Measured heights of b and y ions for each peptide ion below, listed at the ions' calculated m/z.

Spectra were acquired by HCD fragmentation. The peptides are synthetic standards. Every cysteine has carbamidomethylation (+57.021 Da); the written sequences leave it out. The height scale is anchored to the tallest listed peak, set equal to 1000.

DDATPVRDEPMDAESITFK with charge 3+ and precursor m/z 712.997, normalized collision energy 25
147.1128 <20> y1
231.0612 <120> b2
294.1812 <10> y2
302.0983 <160> b3
395.2289 <30> y3
403.1460 <180> b4
455.7295 <10> y8^2
548.7489 <20> b10^2
569.7761 <110> y10^2
595.3450 <30> y5
724.3876 <40> y6
795.4247 <70> y7
819.3956 <20> y14^2
867.9220 <1000> y15^2
910.4517 <120> y8
918.4459 <260> y16^2
953.9644 <160> y17^2
999.4378 <80> b9
1041.4921 <40> y9
1138.5449 <40> y10

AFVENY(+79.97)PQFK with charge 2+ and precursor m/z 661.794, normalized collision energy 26
147.1128 <140> y1
219.1128 <1000> b2
294.1812 <80> y2
318.1812 <320> b3
438.6862 <40> y6^2
447.2238 <70> b4
503.2075 <100> y7^2
519.2925 <500> y4
552.7417 <710> y8^2
561.2667 <50> b5
626.2759 <140> y9^2
762.3222 <210> y5
804.2964 <80> b6
876.3652 <750> y6
1005.4077 <580> y7
1029.4077 <20> b8
1104.4762 <620> y8
1176.4762 <20> b9

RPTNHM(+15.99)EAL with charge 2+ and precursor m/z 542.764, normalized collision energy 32
132.1019 <50> y1
203.1390 <50> y2
254.1611 <40> b2
303.6590 <360> b5^2
332.1816 <10> y3
355.2088 <20> b3
377.1767 <480> b6^2
441.6980 <1000> b7^2
469.2518 <120> b4
477.2165 <470> b8^2
479.2170 <20> y4
606.3107 <410> b5
616.2759 <20> y5
753.3461 <40> b6
882.3887 <20> b7
953.4258 <10> b8

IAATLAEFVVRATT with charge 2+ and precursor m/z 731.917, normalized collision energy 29
120.0655 <30> y1
185.1284 <570> b2
221.1132 <80> y2
256.1656 <290> b3
292.1503 <10> y3
357.2133 <490> b4
448.2514 <340> y4
470.2973 <160> b5
541.3344 <60> b6
547.3198 <290> y5
586.3453 <120> b11^2
621.8639 <50> b12^2
646.3882 <280> y6
670.3770 <50> b7
672.3877 <30> b13^2
793.4567 <490> y7
817.4454 <40> b8
916.5139 <40> b9
922.4993 <600> y8
993.5364 <1000> y9
1015.5823 <10> b10
1106.6205 <320> y10
1171.6833 <60> b11
1207.6681 <210> y11
1242.7205 <60> b12
1278.7052 <190> y12
1349.7423 <60> y13